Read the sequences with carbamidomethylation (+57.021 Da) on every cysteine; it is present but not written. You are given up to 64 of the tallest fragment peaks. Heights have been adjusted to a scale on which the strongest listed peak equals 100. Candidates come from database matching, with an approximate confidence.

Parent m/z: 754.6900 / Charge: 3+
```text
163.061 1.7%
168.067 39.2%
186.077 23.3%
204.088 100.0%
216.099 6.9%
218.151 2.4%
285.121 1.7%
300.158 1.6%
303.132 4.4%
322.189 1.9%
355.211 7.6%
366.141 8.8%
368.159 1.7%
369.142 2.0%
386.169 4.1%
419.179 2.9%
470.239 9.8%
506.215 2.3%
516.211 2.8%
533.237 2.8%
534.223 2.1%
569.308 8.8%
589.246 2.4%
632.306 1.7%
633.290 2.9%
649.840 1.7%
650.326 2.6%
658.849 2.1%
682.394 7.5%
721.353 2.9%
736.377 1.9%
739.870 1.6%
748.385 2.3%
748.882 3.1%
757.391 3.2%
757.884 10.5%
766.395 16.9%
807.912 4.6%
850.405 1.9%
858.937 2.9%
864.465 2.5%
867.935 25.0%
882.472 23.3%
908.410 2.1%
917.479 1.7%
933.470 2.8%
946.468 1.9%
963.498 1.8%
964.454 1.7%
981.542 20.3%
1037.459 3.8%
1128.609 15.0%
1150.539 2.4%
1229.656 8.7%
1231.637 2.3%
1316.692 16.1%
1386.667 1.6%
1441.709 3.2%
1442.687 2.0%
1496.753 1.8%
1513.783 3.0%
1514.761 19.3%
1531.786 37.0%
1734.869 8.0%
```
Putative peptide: TNSTFVEALVDHAK carrying about 730 Da of N-glycan of unsettled composition (90%)
Observed mass: 2261.048 Da
Ions assigned:
mz,ion
218.151,y2 +AK
355.211,y3 +H
470.239,y4 +D
569.308,y5 +V
682.394,y6 +L
882.472,y8 +EA
981.542,y9 +V
1128.609,y10 +F
1229.656,y11 +T
1316.692,y12 +S
658.849,y12++
216.099,b2 +TN
303.132,b3 +S
850.405,b8
864.465,y8-H2O
649.840,y12-H2O++
285.121,b3-H2O
386.169,b4-H2O
533.237,b5-H2O
534.223,b5-NH3
632.306,b6-H2O
633.290,b6-NH3
168.067,oxonium HexNAc-2H2O
186.077,oxonium HexNAc-H2O
204.088,oxonium HexNAc
366.141,oxonium HexHexNAc
766.395,Y0++
867.935,Y1++
1531.786,Y0
1734.869,Y1
300.158,internal-VEA

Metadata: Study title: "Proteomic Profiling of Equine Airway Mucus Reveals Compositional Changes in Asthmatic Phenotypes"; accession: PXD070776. The sample is from Equus caballus. Recorded for this sample: material: airway mucus from bronchoalveolar lavage fluid; extract: Alcian Blue precipitated mucus pellet, FASP tryptic digest. enzyme=trypsin. MS/MS on Q Exactive HF, fragmentation by HCD.